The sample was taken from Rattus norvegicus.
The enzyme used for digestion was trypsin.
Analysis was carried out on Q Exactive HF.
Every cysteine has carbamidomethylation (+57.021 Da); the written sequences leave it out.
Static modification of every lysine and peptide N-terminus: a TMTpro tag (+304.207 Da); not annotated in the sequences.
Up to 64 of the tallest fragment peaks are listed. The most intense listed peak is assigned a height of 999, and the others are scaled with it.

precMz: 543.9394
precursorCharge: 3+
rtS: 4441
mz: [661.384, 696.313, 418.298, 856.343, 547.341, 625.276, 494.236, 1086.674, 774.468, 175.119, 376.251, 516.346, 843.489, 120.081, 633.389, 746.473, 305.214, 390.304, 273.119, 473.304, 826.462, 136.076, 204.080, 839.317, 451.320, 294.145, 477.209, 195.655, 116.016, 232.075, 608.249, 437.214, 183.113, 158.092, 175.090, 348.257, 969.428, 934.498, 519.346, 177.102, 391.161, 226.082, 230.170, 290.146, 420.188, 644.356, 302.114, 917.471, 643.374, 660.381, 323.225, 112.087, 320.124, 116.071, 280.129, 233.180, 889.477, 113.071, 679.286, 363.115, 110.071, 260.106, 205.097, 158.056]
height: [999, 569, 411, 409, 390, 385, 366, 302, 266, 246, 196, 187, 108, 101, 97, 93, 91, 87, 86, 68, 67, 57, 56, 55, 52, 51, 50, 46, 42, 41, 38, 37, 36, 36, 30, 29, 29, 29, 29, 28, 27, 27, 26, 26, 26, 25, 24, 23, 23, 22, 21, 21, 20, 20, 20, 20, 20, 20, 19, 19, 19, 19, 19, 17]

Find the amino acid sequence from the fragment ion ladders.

With m/z 543.9394 and charge 3+, the precursor has a neutral mass of 1628.796 Da.

y series | from C-terminus | start H2O + H+ (19.018):
y1 175.119: +156.101 = R
y2 290.146: +115.027 = D
y3 437.214: +147.068 = F
y4 494.236: +57.022 = G
y5 625.276: +131.040 = M
y6 696.313: +71.037 = A
y7 856.343: +160.030 = C(+57.02)
y8 969.428: +113.085 = L/I
From the final y ion to the full peptide (MH+): 660.38 = residues left unassigned

With a proton (1.007) as the starting point, the b ladder from the N-terminus reads:
b1 418.298: +417.291 = L/I with the terminal +304.21
b2 547.341: +129.043 = E
b3 661.384: +114.043 = N
b4 774.468: +113.084 = L/I
b5 934.498: +160.030 = C(+57.02)

The match is IENLCAMGFDR (calculated mass 1628.798 Da). Caveat: nothing in these steps tells L from I.

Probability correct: 99%
Peak assignments: 112.087 (immonium R-NH3); 120.081 (immonium F); 158.092 (y1-NH3); 175.119 (y1); 177.102 (GF-CO internal); 204.080 (CA-CO internal); 205.097 (GF internal); 232.075 (CA internal); 260.106 (AMG internal); 273.119 (y2-NH3); 290.146 (y2); 305.214 (intact tag); 320.124 (GFD internal); 363.115 (CAM internal); 390.304 (a1); 418.298 (b1); 420.188 (y3-NH3); 437.214 (y3); 477.209 (y4-NH3); 494.236 (y4); 519.346 (a2); 547.341 (b2); 608.249 (y5-NH3); 625.276 (y5); 633.389 (a3); 643.374 (b3-H2O); 644.356 (b3-NH3); 661.384 (b3); 679.286 (y6-NH3); 696.313 (y6); 746.473 (a4); 774.468 (b4); 839.317 (y7-NH3); 856.343 (y7); 917.471 (b5-NH3); 934.498 (b5); 969.428 (y8)